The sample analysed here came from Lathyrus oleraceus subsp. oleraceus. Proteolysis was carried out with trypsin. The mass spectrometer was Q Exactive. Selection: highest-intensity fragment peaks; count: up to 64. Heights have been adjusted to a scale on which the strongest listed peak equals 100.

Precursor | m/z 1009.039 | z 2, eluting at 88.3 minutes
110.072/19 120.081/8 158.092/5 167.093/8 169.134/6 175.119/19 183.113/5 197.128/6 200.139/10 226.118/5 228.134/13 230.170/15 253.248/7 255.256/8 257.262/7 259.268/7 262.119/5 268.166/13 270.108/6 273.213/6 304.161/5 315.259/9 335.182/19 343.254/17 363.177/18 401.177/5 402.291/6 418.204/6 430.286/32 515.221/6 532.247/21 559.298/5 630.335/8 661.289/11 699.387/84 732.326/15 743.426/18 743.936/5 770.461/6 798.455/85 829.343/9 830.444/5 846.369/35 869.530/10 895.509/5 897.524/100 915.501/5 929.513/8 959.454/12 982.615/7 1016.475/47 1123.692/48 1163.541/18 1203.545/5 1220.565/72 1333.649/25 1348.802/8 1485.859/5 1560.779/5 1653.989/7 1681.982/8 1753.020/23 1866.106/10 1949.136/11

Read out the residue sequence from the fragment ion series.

From precursor m/z 1009.039 and charge 2+, the neutral mass comes to 2016.063 Da.

y ions, from the C-terminus, starting at water plus a proton (19.018):
y1 175.119: +156.101 = R
y2 304.161: +129.042 = E
y3 418.204: +114.043 = N
y4 532.247: +114.043 = N
y5 661.289: +129.042 = E
y6 732.326: +71.037 = A
y7 846.369: +114.043 = N
y8 959.454: +113.085 = L/I
y9 1016.475: +57.021 = G
y10 1163.541: +147.066 = F
y11 1220.565: +57.024 = G
y12 1333.649: +113.084 = L/I
y14 1560.779: +227.130 = a gap consistent with A + R, or L/I + N, or Q + V
From the end of the y ladder to the whole peptide (MH+): 456.29 = a gap consistent with A + R, or L/I + N, or Q + V, after taking off the terminal +229.16

Reading, N- to C-terminus: [456.29][227.130]LGFGLNAENNER (unresolved stretches are given as masses). L is written for L/I.

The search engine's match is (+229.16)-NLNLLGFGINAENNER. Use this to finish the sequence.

Gap 456.29 -> (+229.16)-NL (456.290)
Gap 227.130 -> NL (227.127)
The whole peptide comes to 2016.059 Da, against 2016.063 measured.

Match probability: 98%
Marked peaks: 120.081 -> imm F; 158.092 -> y1-NH3; 175.119 -> y1; 230.170 -> cleaved tag; 262.119 -> int(GFG); 304.161 -> y2; 401.177 -> y3-NH3; 418.204 -> y3; 515.221 -> y4-NH3; 532.247 -> y4; 661.289 -> y5; 732.326 -> y6; 829.343 -> y7-NH3; 846.369 -> y7; 959.454 -> y8; 1016.475 -> y9; 1163.541 -> y10; 1203.545 -> y11-NH3; 1220.565 -> y11; 1333.649 -> y12; 1560.779 -> y14